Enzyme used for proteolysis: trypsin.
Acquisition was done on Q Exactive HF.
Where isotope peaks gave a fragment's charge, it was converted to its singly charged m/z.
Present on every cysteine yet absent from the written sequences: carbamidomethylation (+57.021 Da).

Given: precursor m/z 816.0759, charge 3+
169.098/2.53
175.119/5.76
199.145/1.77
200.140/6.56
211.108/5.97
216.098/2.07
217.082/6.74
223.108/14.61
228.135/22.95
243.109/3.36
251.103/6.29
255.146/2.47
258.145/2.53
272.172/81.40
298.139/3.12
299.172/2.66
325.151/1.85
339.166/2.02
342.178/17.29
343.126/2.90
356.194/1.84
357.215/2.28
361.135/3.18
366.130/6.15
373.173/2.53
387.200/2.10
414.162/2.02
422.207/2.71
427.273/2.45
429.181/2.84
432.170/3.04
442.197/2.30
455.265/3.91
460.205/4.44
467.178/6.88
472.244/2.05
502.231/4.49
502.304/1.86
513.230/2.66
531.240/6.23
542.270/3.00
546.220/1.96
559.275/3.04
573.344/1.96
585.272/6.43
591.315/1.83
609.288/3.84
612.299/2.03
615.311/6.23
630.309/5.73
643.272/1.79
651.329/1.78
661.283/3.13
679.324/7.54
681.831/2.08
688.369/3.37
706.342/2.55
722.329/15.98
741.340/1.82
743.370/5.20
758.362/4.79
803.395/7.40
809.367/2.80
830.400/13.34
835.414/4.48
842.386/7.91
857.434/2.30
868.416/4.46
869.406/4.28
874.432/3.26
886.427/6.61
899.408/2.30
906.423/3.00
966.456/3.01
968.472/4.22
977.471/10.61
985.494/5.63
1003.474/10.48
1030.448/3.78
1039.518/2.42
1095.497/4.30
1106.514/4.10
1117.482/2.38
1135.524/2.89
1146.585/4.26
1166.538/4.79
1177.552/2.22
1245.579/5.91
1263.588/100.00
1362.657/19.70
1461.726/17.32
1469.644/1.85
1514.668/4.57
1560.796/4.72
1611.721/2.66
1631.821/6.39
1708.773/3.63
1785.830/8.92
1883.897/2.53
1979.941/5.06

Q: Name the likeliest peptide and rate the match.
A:
1. VQNIASDSAVVVPAEMIHYGMSK 99%

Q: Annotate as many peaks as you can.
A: int(PA) = 169.10, int(VV) = 199.15, a2 = 200.14, b2-NH3 = 211.11, b2 = 228.14, int(QN) = 243.11, int(SAV) = 258.15, int(PAE) = 298.14, int(NIA) = 299.17, b3-NH3 = 325.15, b3 = 342.18, int(QNI) = 356.19, int(SAVV) = 357.22, int(ASDS) = 361.14, int(DSAV) = 373.17, y4 = 422.21, int(PAEM) = 429.18, b4 = 455.27, y5 = 585.27, int(PAEMIH) = 679.32, y12^2 = 681.83, y6 = 722.33, y7 = 835.41, b9-H2O = 868.42, b9-NH3 = 869.41, b9 = 886.43, y8 = 966.46, b10-NH3 = 968.47, b10 = 985.49, y9 = 1095.50, y10 = 1166.54, y11-H2O = 1245.58, y11 = 1263.59, y12 = 1362.66, y13 = 1461.73, y14 = 1560.80, y15 = 1631.82

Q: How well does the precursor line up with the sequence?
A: The theoretical value, m/z 816.0750, yields a relative error of +1.1 ppm.

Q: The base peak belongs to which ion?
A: What appears at m/z 1263.588 is y11, namely the last 11 residues (PAEMIHYGMSK), charge 1+.

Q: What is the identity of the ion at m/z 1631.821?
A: The ion y15 accounts for m/z 1631.821: the last 15 residues (AVVVPAEMIHYGMSK), charge 1+.

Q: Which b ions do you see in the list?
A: b2, b3, b4, b9 and b10.